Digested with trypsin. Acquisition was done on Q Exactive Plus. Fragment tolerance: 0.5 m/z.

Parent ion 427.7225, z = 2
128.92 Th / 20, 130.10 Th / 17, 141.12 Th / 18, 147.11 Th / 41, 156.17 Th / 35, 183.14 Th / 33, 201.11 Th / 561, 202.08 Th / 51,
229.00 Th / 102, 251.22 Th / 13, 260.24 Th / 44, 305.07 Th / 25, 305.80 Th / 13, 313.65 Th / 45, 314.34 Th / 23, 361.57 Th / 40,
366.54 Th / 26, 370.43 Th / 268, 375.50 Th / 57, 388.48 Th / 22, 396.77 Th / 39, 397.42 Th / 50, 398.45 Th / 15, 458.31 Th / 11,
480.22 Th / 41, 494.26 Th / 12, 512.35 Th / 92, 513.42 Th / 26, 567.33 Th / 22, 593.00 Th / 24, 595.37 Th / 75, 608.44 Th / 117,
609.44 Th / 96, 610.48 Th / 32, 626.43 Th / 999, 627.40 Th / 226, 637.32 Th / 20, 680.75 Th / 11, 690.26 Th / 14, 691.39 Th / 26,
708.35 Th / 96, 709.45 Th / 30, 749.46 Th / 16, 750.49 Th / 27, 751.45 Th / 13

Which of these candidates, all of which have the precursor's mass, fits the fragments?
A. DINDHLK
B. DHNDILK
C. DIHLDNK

A, peptide DINDHLK. Matching the b and y ions to the spectrum gives 11 for A, 5 for B and 7 for C.

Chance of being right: 99%
Peak annotations: 147.11 = y1, 260.24 = y2, 397.42 = y3, 512.35 = y4, 626.43 = y5, 370.43 = y6++, 229.00 = b2, 595.37 = b5, 708.35 = b6, 608.44 = y5-H2O, 691.39 = b6-NH3, 201.11 = a2, 567.33 = a5, 398.45 = y3 M+1, 513.42 = y4 M+1, 627.40 = y5 M+1, 709.45 = b6 M+1